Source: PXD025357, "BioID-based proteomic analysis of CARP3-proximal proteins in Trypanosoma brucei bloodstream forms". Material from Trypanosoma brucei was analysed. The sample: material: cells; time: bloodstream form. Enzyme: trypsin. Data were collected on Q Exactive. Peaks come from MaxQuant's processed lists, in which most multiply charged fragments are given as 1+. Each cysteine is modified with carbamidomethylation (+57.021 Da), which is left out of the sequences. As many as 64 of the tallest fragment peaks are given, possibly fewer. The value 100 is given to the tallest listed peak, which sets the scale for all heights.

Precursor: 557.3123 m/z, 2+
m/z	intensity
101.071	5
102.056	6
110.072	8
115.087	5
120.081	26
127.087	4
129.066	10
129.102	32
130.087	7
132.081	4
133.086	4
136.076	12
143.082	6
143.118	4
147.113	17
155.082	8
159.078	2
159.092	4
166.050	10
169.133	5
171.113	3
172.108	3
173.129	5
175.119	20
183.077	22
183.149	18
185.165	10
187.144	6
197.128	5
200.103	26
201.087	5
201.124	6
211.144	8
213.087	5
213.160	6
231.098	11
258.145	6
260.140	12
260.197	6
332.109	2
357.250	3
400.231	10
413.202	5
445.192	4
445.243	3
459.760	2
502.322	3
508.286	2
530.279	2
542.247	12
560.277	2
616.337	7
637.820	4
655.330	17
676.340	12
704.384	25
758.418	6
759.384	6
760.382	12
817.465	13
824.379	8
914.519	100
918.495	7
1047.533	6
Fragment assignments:
  147.113 y1 +K
  260.197 y2 +L
  502.322 y4 +EI
  704.384 y6 +SD
  817.465 y7 +L
  914.519 y8 +P
  200.103 b2 +AQ
  129.102 y1-18
  130.087 y1-17
  400.231 y7-18^2+
  183.077 b2-17
  172.108 a2
  332.109 SDE internal
  413.202 PLSD internal
  445.192 LSDE internal
  542.247 PLSDE internal
  655.330 PLSDEI internal
  101.071 immonium Q
  102.056 immonium E
Top hit: AQPLSDEILK (very strong, 99%)
Modifications: none
Elemental formula: C49H84N12O17
Monoisotopic mass: 1112.6077 Da
Precursor mass error: +2.1 ppm
Intensity explained: 50%
Protein's organism: Trypanosoma brucei
Order not fixed by the main ion series: A1-Q2, S5-D6, E7-I8